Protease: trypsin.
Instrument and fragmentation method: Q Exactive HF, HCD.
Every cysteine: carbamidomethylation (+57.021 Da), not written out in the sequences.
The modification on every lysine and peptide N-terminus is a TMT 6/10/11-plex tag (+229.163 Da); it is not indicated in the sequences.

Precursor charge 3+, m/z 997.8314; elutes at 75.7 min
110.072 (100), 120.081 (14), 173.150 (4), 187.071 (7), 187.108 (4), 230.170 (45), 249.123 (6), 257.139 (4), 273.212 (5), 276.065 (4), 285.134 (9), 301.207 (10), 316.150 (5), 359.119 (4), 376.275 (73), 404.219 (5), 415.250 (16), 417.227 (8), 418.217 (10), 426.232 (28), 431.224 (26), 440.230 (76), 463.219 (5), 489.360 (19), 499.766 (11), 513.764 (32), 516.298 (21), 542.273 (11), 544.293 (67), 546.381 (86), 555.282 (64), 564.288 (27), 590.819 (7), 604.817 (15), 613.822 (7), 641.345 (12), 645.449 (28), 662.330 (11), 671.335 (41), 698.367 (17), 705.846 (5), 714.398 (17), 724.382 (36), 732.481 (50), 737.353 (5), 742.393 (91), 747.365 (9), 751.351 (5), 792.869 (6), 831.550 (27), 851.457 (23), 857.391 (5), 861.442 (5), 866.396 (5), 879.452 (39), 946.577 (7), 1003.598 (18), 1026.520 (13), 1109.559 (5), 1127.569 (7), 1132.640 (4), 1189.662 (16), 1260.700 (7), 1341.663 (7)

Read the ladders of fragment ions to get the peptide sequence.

At charge 3+, a precursor m/z of 997.8314 gives a neutral mass of 2990.472 Da.

y ions read from the C-terminal end; the starting point is water plus a proton (19.018):
y1 376.275: +357.257 = K(+229.16)
y2 489.360: +113.085 = L/I
y3 546.381: +57.021 = G
y4 645.449: +99.068 = V
y5 732.481: +87.032 = S
y6 831.550: +99.069 = V
y7 946.577: +115.027 = D
y8 1003.598: +57.021 = G
y9 1132.640: +129.042 = E
y10 1189.662: +57.022 = G
y11 1260.700: +71.038 = A
Spacing between the final y ion and MH+: 1730.78 = an unread stretch

b ions in order from the N-terminus, measured from a proton (1.007):
b1 301.207: +300.200 = A with the terminal +229.16
b2 415.250: +114.043 = N
b3 544.293: +129.043 = E
b4 641.345: +97.052 = P
b5 742.393: +101.048 = T
b6 879.452: +137.059 = H
b7 1026.520: +147.068 = F
b8 1127.569: +101.049 = T
b10 1341.663: +214.094 = a gap that may be D + V (this step gives no order)

Joining the ladders at b 1341.663 and y 1260.700: 390.12 = an unread stretch

The steps fix ANEPTHFT(214.094 Da)(390.12 Da)AGEGDVSVGLK, where a mass stands for residues that they leave open. Leu and Ile weigh the same, so both are written L.

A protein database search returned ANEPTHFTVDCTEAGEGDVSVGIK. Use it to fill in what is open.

- VD: calculated 214.095, observed 214.094
- C(cam)TE: calculated 390.121, observed 390.12
Whole peptide: calculated 2990.470 Da, measured 2990.472.

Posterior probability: 99%
Assignments: imm H 110.072 | imm F 120.081 | int GE 187.071 | int VS 187.108 | cleaved tag 230.170 | int FT 249.123 | int HF-CO 257.139 | a1 273.212 | int DC 276.065 | int HF 285.134 | b1 301.207 | int TVD 316.150 | int GEGD 359.119 | y1 376.275 | b2 415.250 | b6-H2O^2+ 431.224 | b6^2+ 440.230 | int FTVD 463.219 | y2 489.360 | b7^2+ 513.764 | a3 516.298 | b3 544.293 | y3 546.381 | b8-H2O^2+ 555.282 | b8^2+ 564.288 | b9-H2O^2+ 604.817 | b9^2+ 613.822 | b4 641.345 | y4 645.449 | b10-H2O^2+ 662.330 | b10^2+ 671.335 | a5 714.398 | b5-H2O 724.382 | y5 732.481 | b5 742.393 | b11^2+ 751.351 | b12-H2O^2+ 792.869 | y6 831.550 | a6 851.457 | b13-H2O^2+ 857.391 | b6-H2O 861.442 | b13^2+ 866.396 | b6 879.452 | y7 946.577 | y8 1003.598 | b7 1026.520 | b8-H2O 1109.559 | b8 1127.569 | y9 1132.640 | y10 1189.662 | y11 1260.700 | b10 1341.663